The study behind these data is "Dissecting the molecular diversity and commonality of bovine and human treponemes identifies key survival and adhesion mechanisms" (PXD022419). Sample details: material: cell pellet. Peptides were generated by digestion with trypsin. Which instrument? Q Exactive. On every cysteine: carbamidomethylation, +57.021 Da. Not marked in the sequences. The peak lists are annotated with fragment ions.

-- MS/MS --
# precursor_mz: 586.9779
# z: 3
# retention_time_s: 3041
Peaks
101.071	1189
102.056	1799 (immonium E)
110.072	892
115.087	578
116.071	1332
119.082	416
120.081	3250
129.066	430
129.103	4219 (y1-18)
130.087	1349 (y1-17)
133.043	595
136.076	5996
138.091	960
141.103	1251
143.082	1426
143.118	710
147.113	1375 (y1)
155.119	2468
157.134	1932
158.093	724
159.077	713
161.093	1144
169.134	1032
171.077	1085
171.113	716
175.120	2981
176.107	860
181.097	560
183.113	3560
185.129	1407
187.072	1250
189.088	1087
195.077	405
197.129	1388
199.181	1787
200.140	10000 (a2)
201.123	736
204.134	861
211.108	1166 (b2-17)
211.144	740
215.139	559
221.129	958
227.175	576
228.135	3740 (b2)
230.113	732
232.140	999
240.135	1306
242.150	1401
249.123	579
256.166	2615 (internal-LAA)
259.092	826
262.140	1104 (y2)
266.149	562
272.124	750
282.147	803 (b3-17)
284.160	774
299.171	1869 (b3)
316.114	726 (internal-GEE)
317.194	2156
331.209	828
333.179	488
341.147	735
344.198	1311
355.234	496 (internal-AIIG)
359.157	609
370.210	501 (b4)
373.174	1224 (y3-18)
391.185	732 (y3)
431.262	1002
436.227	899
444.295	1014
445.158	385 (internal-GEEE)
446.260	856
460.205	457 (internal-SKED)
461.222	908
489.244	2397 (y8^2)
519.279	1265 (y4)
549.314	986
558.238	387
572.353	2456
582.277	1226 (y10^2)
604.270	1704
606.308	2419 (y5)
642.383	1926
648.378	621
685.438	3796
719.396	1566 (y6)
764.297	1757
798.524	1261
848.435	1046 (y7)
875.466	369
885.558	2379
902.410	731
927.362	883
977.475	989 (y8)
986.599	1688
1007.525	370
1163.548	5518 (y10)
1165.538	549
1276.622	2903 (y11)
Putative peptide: NLAAIIGEEELSKEDK - 99%
PTMs: none; Formula: C75H127N19O29; Precursor mass error: +4.1 ppm; Matched intensity: 38%; Backbone bonds with an ion: 13 of 15; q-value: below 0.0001; Source protein: V-type ATP synthase beta chain (atpB, A0A0B7GQB5); Location: 385-400; Order taken from the database: N1-L2, G7-E8
Apparently also in the isolation window: FTILQTQYCDGDAAR (3+, m/z 586.94): 175.12 is y1; 249.12 is b2; 317.19 is y3; 604.27 is y6; 764.30 is y7; 927.36 is y8